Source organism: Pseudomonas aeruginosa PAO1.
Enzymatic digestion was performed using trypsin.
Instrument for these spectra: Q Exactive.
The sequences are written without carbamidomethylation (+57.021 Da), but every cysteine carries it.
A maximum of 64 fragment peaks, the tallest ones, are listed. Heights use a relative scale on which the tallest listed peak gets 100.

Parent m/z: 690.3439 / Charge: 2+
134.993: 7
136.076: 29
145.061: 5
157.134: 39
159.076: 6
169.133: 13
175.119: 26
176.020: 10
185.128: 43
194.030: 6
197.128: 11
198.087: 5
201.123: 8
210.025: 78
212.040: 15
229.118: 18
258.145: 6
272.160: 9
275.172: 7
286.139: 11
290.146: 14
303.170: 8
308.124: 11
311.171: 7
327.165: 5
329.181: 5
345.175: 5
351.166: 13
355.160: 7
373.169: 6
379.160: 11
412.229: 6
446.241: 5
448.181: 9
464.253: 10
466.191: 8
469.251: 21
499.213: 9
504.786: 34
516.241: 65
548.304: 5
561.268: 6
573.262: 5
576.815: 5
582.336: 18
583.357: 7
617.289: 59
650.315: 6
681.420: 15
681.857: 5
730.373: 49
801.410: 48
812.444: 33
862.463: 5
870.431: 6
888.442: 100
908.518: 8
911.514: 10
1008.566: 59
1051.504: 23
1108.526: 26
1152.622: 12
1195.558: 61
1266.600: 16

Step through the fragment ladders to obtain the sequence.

The precursor m/z of 690.3439 at charge 2+ translates to a neutral mass of 1378.673 Da.

y series, read from the C-terminus, beginning at water plus a proton (19.018):
y1 175.119: +156.101 = R
y2 290.146: +115.027 = D
y4 516.241: +226.095 = a mass that would fit E + P
y5 617.289: +101.048 = T
y6 730.373: +113.084 = L/I
y7 801.410: +71.037 = A
y8 888.442: +87.032 = S
y9 1051.504: +163.062 = Y
y10 1108.526: +57.022 = G
y11 1195.558: +87.032 = S
y12 1266.600: +71.042 = A
Difference between MH+ and the last y ion: 113.08 = L/I

b series, reading in from the N-terminus, initial value a proton (1.007):
b2 185.128: +184.121 = a mass that would fit A + L/I
b3 272.160: +87.032 = S
b4 329.181: +57.021 = G
b(n) 650.315: +321.134 = a stretch of undetermined residues

Result: LASGYSALT[226.095]DR, incomplete where a mass is shown. L = Leu or Ile.

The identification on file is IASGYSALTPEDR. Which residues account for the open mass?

Gap 226.095 -> PE (226.095)
Its calculated mass is 1378.673 Da, and the precursor gives 1378.673.

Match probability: 99%
Labelled peaks: {"136.076": "imm. Y", "145.061": "int(SG)", "157.134": "a2", "159.076": "int(AS)", "175.119": "y1", "185.128": "b2", "272.160": "b3", "290.146": "y2", "308.124": "int(SGY)", "311.171": "b4-18", "329.181": "b4", "379.160": "int(ASGY)", "499.213": "y4-17", "516.241": "y4", "561.268": "b6-18", "617.289": "y5", "650.315": "b7", "730.373": "y6", "801.410": "y7", "870.431": "y8-18", "888.442": "y8", "1051.504": "y9", "1108.526": "y10", "1195.558": "y11", "1266.600": "y12"}
Further peaks fit a co-eluting peptide: LDGSPVMVIGHQK (2+), giving b2 229.118, y2 275.172, b3 286.139, b4 373.169, y3 412.229, y4 469.251, y5 582.336, y7 812.444, y8 911.514, y9 1008.566, y11 1152.622